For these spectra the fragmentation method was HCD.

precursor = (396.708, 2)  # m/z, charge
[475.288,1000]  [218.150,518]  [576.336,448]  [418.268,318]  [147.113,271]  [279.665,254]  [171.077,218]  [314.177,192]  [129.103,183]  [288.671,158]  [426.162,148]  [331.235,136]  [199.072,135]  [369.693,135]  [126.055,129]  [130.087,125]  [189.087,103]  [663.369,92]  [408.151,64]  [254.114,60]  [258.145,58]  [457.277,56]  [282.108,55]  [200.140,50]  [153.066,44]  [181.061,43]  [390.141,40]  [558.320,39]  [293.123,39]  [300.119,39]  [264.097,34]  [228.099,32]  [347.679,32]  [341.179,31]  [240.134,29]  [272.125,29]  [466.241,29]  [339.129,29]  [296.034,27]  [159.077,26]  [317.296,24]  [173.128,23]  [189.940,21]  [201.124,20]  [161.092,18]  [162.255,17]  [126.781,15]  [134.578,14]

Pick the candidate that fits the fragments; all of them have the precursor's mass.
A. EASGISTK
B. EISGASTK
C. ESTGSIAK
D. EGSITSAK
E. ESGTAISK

Choose C, ESTGSIAK. Counting the matched b and y ions gives 2 for A, 2 for B, 8 for C, 3 for D and 5 for E.

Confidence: very high
Identified fragments:
147.113	y1 +K
218.150	y2 +A
331.235	y3 +I
418.268	y4 +S
475.288	y5 +G
576.336	y6 +T
288.671	y6^2+
663.369	y7 +S
129.103	y1-18
130.087	y1-17
200.140	y2-18
201.124	y2-17
457.277	y5-18
558.320	y6-18
279.665	y6-18^2+
199.072	b2-18
300.119	b3-18
189.087	a2
159.077	int. TG
240.134	int. GSI-18
258.145	int. GSI